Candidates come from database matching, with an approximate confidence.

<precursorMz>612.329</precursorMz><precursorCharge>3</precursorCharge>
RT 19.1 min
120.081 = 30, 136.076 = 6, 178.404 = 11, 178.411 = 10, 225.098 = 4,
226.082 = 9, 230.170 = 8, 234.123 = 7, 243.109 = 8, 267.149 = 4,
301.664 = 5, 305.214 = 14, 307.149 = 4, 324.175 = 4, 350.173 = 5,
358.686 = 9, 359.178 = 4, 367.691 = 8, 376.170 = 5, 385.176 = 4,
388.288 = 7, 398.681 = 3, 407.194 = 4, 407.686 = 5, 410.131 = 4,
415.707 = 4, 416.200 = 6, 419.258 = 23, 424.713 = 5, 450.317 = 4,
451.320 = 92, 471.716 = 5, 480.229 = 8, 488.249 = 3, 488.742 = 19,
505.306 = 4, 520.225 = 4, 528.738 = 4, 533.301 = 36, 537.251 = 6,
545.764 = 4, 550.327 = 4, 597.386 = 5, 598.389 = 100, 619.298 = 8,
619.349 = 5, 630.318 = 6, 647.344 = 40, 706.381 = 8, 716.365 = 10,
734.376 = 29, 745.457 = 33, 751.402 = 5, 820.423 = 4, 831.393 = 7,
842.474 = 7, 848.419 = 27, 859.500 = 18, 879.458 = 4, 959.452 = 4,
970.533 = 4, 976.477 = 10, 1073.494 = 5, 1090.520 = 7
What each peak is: 451.32 (y1 +K[TMTpro]), 598.39 (y2 +F), 745.46 (y3 +F), 859.50 (y4 +N), 419.26 (b1 +[TMTpro]-N), 533.30 (b2 +N), 647.34 (b3 +N), 734.38 (b4 +S), 848.42 (b5 +N), 976.48 (b6 +Q), 1090.52 (b7 +N), 842.47 (y4-NH3), 970.53 (y5-NH3), 630.32 (b3-NH3), 716.37 (b4-H2O), 831.39 (b5-NH3), 959.45 (b6-NH3), 1073.49 (b7-NH3), 505.31 (a2), 619.35 (a3), 706.38 (a4), 820.42 (a5), 243.11 (NQ internal), 120.08 (immonium F), 305.21 (whole tag)
Hits:
1. [TMTpro]-NNNSNQNFFK[TMTpro], 0.99
PTMs: a TMTpro tag on the N-terminus and a TMTpro tag on K10
Monoisotopic mass: 1833.9619 Da
Intensity explained: 70%
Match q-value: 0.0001
Taxon: Homo sapiens
Neutral mass: 1833.965 Da
Stretches of unproven order: none

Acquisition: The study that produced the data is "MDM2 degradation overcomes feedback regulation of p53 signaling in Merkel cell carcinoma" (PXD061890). Sample origin: Homo sapiens. Cleavage enzyme: trypsin. Spectra were acquired by HCD fragmentation; the instrument was Orbitrap Fusion Lumos.